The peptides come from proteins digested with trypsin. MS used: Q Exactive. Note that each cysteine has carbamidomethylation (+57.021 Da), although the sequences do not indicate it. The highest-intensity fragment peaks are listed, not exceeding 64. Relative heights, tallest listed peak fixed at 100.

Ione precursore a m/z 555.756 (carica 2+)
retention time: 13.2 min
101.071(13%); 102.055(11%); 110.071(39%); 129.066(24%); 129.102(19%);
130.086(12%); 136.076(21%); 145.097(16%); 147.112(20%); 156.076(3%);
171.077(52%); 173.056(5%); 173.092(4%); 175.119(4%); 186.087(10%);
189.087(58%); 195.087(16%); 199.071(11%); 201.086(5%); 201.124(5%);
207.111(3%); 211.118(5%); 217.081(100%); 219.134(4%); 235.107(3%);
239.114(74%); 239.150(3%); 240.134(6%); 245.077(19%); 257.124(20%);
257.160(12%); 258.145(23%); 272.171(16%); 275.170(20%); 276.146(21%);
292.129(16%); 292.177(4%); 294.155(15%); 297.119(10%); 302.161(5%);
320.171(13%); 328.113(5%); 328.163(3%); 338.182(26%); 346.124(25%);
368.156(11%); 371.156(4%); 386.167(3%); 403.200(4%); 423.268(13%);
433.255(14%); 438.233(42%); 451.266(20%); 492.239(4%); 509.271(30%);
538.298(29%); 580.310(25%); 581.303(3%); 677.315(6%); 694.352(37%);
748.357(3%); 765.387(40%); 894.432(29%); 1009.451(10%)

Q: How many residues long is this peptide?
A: Residue count: 10.

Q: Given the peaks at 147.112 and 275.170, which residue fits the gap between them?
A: The interval measures 128.058 and matches glutamine (Q), residue mass 128.059.

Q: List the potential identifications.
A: TDEANAAYQK
Confidence: almost certain, 99%
Alternative assignments: nothing close

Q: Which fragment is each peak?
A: 101.071 (immonium Q); 102.055 (immonium E); 129.102 (y1-H2O+); 130.086 (y1-NH3+); 136.076 (immonium Y); 147.112 (y1+); 173.092 (int(EA-CO)); 186.087 (int(AN)); 189.087 (a2+); 199.071 (b2-H2O+); 201.086 (int(EA)); 207.111 (int(AY-CO)); 217.081 (b2+); 235.107 (int(AY)); 245.077 (int(DE)); 257.124 (int(ANA)); 257.160 (y2-H2O+); 258.145 (y2-NH3+); 275.170 (y2+); 292.129 (int(YQ)); 328.113 (b3-H2O+); 328.163 (int(ANAA)); 346.124 (b3+); 386.167 (int(EANA)); 438.233 (y3+); 492.239 (y4-NH3+); 509.271 (y4+); 580.310 (y5+); 694.352 (y6+); 748.357 (y7-NH3+); 765.387 (y7+); 894.432 (y8+); 1009.451 (y9+)

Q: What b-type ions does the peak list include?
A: b2 and b3.

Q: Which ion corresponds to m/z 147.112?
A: m/z 147.112 is labelled y1+, which refers to the last residue (K), charge 1+.